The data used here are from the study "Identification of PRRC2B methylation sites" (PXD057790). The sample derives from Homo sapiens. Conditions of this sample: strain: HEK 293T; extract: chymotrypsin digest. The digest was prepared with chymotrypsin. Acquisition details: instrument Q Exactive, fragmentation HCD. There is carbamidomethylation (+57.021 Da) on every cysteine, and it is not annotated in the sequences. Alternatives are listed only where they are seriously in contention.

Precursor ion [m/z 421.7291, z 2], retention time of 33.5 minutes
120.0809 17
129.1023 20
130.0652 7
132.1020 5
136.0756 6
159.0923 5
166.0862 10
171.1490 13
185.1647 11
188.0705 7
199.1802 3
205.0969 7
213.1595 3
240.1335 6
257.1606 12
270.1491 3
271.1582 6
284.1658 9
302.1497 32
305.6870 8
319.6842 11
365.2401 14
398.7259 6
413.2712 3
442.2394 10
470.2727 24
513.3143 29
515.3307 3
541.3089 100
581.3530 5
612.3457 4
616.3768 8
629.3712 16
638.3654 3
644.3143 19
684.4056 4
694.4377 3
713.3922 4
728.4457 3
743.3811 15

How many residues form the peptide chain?
7 amino acid residues.

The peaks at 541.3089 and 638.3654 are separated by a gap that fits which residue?
That is a gap of 97.0565, so it matches proline (P) (residue mass 97.0528).

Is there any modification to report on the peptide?
No, there is none to report.

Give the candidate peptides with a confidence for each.
VVRDAPW
Confidence in the match: 99%

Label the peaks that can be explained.
541.3089  b5
302.1497  y2
513.3143  a5
470.2727  b4
644.3143  y5
743.3811  y6
171.1490  a2
319.6842  b6++
442.2394  internal VRDA
205.0969  y1
271.1582  b5++
159.0923  immonium W
638.3654  b6

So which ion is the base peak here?
m/z 541.3089 is labelled b5, which refers to the first 5 residues (VVRDA), charge 1+.

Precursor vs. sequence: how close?
m/z calculated: 421.7296. Resulting error: -1.2 ppm.